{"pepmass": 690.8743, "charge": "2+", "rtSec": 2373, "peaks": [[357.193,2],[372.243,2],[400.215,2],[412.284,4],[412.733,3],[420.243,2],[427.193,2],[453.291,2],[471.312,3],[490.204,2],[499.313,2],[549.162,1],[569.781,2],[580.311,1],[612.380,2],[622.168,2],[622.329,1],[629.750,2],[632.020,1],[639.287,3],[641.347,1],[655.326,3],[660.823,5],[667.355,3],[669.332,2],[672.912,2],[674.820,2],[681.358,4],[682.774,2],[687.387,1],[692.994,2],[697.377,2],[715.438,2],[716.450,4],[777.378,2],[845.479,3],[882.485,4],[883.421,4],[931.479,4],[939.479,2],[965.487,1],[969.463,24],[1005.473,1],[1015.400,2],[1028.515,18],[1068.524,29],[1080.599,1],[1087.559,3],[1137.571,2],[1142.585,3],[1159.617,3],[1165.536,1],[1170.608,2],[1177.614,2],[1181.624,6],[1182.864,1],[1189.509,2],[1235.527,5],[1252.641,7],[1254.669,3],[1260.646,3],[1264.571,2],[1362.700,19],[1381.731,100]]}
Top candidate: KALVSSESYLQR
How sure: probable, 90%
PTMs: none
Formula: C60H101N17O20
Monoisotopic mass: 1379.7409 Da
Error: -4.9 ppm
Backbone bonds with an ion: 6 of 11
Protein match: Rho guanine nucleotide exchange factor 5 (ARHGEF5, Q12774)
Residues: 1132-1143
Taxon: Homo sapiens
Precursor neutral mass: 1379.734 Da
Assignments: b4+ at 412.284, b5+ at 499.313, b7-H2O+ at 697.377, y6-H2O+ at 777.378, b9+ at 965.487, y8+ at 969.463, y9+ at 1068.524, y10+ at 1181.624, y11+ at 1252.641

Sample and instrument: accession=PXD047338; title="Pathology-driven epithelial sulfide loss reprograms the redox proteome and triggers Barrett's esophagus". The sample was taken from Homo sapiens. Recorded for this sample: material: esophageal biopsy. The digest was prepared with trypsin. Instrument = timsTOF Pro 2.